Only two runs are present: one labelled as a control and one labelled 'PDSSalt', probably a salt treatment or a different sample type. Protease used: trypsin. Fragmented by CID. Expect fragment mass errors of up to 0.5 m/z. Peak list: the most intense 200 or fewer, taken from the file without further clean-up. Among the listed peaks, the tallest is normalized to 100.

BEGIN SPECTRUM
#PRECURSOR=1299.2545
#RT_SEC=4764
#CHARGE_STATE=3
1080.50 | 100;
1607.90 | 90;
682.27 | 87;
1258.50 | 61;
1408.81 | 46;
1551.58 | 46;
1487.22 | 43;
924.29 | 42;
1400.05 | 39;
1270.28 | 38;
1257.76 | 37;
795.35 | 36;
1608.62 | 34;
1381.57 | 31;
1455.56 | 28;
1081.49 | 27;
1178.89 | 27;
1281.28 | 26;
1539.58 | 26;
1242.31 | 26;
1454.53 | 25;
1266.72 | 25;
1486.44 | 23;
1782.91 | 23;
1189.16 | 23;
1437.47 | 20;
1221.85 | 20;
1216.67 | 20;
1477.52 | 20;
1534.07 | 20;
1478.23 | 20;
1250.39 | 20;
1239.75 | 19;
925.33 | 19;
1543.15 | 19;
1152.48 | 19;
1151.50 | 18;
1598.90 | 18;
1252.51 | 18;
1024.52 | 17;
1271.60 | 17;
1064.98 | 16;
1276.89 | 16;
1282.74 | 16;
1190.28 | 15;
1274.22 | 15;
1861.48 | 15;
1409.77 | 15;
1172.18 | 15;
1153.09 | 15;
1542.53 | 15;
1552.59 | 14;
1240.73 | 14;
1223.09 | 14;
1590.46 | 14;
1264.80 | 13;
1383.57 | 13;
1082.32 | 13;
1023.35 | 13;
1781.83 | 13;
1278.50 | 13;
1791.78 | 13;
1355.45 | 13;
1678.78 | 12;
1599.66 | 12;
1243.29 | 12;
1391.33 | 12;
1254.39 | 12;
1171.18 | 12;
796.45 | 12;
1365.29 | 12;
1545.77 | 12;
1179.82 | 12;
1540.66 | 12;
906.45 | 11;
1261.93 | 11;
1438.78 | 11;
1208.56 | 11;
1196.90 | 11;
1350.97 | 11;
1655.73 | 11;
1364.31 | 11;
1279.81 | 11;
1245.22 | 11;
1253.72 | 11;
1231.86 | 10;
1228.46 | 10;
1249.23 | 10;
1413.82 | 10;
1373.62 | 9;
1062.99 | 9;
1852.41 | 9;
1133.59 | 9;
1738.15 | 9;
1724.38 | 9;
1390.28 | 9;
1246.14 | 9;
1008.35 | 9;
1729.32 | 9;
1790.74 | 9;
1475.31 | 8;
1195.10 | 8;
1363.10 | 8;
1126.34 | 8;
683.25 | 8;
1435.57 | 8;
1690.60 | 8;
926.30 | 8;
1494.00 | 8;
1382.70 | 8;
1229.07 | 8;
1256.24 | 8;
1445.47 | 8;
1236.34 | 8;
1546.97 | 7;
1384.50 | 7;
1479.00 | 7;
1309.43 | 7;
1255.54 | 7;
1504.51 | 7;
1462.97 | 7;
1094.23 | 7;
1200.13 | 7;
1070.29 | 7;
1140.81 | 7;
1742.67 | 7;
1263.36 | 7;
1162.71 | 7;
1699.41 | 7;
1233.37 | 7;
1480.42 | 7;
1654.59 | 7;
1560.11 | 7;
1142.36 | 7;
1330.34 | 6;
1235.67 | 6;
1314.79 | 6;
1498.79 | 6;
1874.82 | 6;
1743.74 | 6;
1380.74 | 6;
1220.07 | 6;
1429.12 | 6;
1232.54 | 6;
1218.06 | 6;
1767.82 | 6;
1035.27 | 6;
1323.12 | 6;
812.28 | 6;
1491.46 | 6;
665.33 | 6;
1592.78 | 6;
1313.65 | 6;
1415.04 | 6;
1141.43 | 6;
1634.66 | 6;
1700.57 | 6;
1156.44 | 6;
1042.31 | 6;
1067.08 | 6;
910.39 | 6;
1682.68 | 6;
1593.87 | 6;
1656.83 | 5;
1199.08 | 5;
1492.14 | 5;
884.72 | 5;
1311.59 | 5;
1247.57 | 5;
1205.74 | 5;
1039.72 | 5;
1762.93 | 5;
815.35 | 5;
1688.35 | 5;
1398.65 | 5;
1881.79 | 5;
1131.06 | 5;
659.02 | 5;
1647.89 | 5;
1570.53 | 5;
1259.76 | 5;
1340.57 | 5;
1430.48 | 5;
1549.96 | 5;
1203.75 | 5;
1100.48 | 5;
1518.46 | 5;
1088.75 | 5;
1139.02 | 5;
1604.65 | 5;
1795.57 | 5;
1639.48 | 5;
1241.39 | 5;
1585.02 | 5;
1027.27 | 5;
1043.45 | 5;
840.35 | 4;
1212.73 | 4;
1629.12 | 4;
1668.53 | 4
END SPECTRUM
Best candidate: LVTPEGDEHEFEAPDDAYILDSAETAGVELPYSC[Carbamidomethyl]R, very high, 99%
Mods: carbamidomethylation on C34 | Share of listed intensity explained: 35% | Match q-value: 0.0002 | Order not fixed by the main ion series: L1-T3, P4-E5, G6-F11, D15-Y18, S22-A23, P31-C34
Identified fragments:
m/z 682.27: y5
m/z 683.25: y5 13C
m/z 795.35: y6
m/z 796.45: y6 13C
m/z 924.29: y7
m/z 925.33: y7 13C
m/z 1008.35: b18^2+
m/z 1023.35: y8
m/z 1064.98: b19^2+
m/z 1080.50: y9
m/z 1081.49: y9 13C
m/z 1151.50: y10
m/z 1178.89: b21^2+
m/z 1252.51: y11
m/z 1254.39: b11
m/z 1255.54: b11 13C
m/z 1258.50: b23^2+
m/z 1381.57: y12
m/z 1382.70: y12 13C
m/z 1383.57: b12
m/z 1384.50: b12 13C
m/z 1408.81: b26^2+
m/z 1435.57: y13-NH3
m/z 1454.53: b13
m/z 1455.56: b13 13C
m/z 1539.58: y14
m/z 1540.66: y14 13C
m/z 1551.58: b14
m/z 1552.59: b14 13C
m/z 1607.90: b30^2+
m/z 1654.59: y15
m/z 1678.78: y30^2+
m/z 1767.82: y16
m/z 1791.78: y32^2+
m/z 1852.41: b34-H2O^2+
m/z 1861.48: b34^2+